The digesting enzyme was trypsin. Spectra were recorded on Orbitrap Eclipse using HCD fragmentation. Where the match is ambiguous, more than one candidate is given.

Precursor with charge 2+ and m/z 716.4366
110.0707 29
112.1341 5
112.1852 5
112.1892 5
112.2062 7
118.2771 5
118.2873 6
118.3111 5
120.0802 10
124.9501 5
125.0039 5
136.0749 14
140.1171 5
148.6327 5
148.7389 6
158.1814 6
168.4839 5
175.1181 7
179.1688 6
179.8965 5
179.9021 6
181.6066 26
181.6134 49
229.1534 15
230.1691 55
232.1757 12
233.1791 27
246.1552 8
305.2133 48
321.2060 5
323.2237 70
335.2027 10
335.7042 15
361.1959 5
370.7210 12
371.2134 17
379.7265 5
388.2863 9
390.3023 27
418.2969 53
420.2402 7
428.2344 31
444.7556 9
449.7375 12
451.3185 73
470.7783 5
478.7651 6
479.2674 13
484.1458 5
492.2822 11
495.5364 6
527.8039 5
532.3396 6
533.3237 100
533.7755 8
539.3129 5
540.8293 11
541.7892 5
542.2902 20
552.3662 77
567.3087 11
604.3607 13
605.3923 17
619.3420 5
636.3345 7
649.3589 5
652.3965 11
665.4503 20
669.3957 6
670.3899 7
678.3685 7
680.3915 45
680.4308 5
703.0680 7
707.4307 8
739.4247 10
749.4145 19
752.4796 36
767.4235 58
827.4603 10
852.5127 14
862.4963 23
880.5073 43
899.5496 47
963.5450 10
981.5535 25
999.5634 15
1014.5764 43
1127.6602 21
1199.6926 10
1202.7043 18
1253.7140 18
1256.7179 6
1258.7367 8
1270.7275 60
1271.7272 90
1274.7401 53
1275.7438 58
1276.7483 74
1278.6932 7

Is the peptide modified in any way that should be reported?
Yes. To report: a TMTpro tag on the N-terminus and a TMTpro tag on K7.

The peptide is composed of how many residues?
It contains 7 residues.

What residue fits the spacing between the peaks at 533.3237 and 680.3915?
A difference of 147.0678 is observed; it matches phenylalanine (F), residue mass 147.0684.

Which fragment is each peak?
y1 +K(tmtpro) (451.3185); y2 +T (552.3662); y3 +I (665.4503); y4 +S (752.4796); y5 +F (899.5496); y6 +D (1014.5764); b1 +(tmtpro)-L (418.2969); b2 +D (533.3237); b3 +F (680.3915); b4 +S (767.4235); b5 +I (880.5073); b6 +T (981.5535); b4-H2O (749.4145); b5-H2O (862.4963); b6-H2O (963.5450); a1 (390.3023); a3 (652.3965); a4 (739.4247); a5 (852.5127); prec-H2O++ (707.4307); imm. F (120.0802); cleaved tag (305.2133)

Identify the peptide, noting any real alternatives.
(tmtpro)-LDFSITK(tmtpro) 99%

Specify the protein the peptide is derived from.
Dolichyl-diphosphooligosaccharide--protein glycosyltransferase subunit 1 (RPN1, P04843), residues 459 to 465.

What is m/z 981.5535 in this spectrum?
m/z 981.5535 corresponds to b6, i.e. the first 6 residues (LDFSIT), charge 1+.